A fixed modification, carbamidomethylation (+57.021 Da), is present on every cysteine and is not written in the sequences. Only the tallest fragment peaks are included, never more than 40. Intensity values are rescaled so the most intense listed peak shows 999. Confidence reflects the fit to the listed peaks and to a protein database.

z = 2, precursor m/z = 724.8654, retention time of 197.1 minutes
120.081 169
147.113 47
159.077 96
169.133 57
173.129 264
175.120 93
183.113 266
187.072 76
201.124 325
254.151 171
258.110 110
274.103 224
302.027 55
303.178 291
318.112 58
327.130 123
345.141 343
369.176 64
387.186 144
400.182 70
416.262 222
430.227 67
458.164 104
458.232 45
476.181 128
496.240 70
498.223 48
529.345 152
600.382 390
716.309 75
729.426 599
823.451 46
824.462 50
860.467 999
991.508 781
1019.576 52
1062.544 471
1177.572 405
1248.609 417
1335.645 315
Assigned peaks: 159.077 is internal-SA; 173.129 is a2; 175.120 is y1; 183.113 is b2-H2O; 187.072 is internal-AD; 201.124 is b2; 254.151 is b3-H2O; 258.110 is internal-ADA; 274.103 is internal-SAD; 303.178 is y3; 318.112 is internal-DAM; 345.141 is internal-SADA; 369.176 is b4-H2O; 387.186 is b4; 416.262 is y4; 529.345 is y5; 600.382 is y6; 729.426 is y7; 860.467 is y8; 991.508 is y9; 1062.544 is y10; 1177.572 is y11; 1248.609 is y12; 1335.645 is y13
Proposed peptides:
1. ISADAMMQ[Deamidated]ALLGAR - confident, 99%
PTMs: deamidation on Q8 | Error: -0.1 ppm | Share of listed intensity explained: 86% | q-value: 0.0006 | Source protein: Troponin I, cardiac muscle (TNNI3, P19429) | Residues: 149-162 | Protein's organism: Homo sapiens | Measured neutral mass: 1447.716 Da | Residues whose order the peaks leave open: G12-A13

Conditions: Organism(s): Homo sapiens. Sample conditions: run type: pooled QC; method: Q Exactive HF-X, label-free data-dependent acquisition, unfractionated. Proteins were digested with trypsin. These are HCD spectra.